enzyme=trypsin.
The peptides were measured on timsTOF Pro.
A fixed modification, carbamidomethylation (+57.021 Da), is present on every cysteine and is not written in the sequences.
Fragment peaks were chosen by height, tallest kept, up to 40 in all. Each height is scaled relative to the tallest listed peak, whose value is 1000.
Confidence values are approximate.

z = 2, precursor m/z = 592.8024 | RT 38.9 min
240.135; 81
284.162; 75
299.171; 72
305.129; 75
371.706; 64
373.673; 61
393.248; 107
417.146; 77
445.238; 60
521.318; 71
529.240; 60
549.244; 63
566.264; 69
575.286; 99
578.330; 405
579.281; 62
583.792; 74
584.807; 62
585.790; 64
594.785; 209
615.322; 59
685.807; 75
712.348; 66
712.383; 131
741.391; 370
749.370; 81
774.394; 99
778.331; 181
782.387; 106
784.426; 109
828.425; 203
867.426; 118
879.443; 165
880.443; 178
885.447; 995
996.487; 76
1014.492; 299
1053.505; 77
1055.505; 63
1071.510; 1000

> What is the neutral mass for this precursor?
Applying (m/z − 1.00728) × 2 yields 1183.590 Da.

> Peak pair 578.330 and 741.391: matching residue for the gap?
Subtraction gives 163.061, which matches the residue mass of tyrosine (Y) (163.063).

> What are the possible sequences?
IGEGSYGQVFK - high

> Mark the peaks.
393.248 y3, 578.330 y5, 741.391 y6, 828.425 y7, 885.447 y8, 1014.492 y9, 1071.510 y10, 996.487 y9-H2O, 1053.505 y10-H2O, 583.792 precursor-H2O++

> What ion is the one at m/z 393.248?
Ion y3 is the peak at m/z 393.248: the last 3 residues (VFK), charge 1+.

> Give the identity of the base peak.
m/z 1071.510 is y10: the last 10 residues (GEGSYGQVFK), charge 1+.

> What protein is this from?
cyclin-dependent kinase (XAT740_LOCUS27538, A0A815BWT4, Adineta ricciae), residues 10 to 20; the same sequence is also encoded elsewhere (other genes: 13).